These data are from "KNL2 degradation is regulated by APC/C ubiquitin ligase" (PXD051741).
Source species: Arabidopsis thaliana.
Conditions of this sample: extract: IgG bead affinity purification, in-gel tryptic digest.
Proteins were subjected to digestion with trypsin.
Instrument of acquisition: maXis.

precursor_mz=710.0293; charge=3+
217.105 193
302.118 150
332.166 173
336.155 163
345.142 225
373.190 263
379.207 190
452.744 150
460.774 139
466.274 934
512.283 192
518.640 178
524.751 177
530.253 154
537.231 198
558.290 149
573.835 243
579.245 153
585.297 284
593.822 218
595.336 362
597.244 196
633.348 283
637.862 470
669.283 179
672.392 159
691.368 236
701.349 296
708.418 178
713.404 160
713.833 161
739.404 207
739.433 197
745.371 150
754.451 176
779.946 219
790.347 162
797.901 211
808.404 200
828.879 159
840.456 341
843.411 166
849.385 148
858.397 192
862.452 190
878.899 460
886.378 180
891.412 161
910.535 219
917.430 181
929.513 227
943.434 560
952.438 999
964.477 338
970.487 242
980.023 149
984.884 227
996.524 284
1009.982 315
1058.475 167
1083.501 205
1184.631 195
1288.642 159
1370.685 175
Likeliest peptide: SLGM[Oxidation]IQLWDVETGLGHLDK
Confidence in the match: weak
Alternatives: n/a
Identified fragments:
512.28  y4+
739.40  y7+
840.46  y8+
862.45  y15++
964.48  y17++
1288.64  b11+